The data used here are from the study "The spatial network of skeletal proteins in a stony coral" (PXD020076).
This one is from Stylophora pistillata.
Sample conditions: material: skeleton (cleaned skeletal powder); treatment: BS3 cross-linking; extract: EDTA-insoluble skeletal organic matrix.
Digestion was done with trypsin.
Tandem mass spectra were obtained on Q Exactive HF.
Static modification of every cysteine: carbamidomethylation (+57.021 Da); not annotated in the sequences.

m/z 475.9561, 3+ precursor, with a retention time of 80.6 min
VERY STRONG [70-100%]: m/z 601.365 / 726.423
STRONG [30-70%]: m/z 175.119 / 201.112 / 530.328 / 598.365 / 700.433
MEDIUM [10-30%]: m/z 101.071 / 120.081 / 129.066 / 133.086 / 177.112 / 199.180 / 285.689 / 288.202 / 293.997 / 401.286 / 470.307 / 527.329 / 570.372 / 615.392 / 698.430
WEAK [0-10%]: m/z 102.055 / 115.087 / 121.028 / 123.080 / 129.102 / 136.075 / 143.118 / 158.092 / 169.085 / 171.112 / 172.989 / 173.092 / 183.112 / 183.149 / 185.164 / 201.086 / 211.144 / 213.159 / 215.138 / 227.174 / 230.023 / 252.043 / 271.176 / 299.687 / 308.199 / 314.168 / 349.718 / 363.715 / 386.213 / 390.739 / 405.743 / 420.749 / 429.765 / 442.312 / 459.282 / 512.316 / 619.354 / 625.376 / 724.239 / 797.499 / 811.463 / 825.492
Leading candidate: TRLVGAQVAELIR (prob. 99%)
PTMs: none | Elemental formula: C62H112N20O18 | Calculated mass: 1424.8463 Da | Precursor error: +0.1 ppm | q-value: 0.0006 | Source protein: Inactive pancreatic lipase-related protein 1 (Pnliprp1, A0A2B4SNE4) | Residues: 177-189 | Organism: Stylophora pistillata | Termini: one end was not made by the enzyme | Residues whose order the peaks leave open: T1-V4
Annotated peaks: 601.365 y5, 726.423 b7, 700.433 y6, 530.328 y4, 598.365 b6, 175.119 y1, 401.286 y3, 527.329 b5, 101.071 imm(Q), 570.372 a6, 698.430 a7, 470.307 b4, 129.066 internal GA, 288.202 y2, 199.180 internal LI-CO, 811.463 y7-NH3, 201.086 internal AE, 797.499 a8, 825.492 b8, 299.687 b6++, 314.168 internal AEL, 173.092 internal AE-CO, 171.112 internal VA, 271.176 y2-NH3, 185.164 internal LV-CO, 405.743 y7-H2O++, 363.715 b7++, 227.174 internal LI, 102.055 imm(E), 143.118 internal VA-CO, 442.312 a4, 512.316 y4-H2O, 158.092 y1-NH3, 213.159 internal LV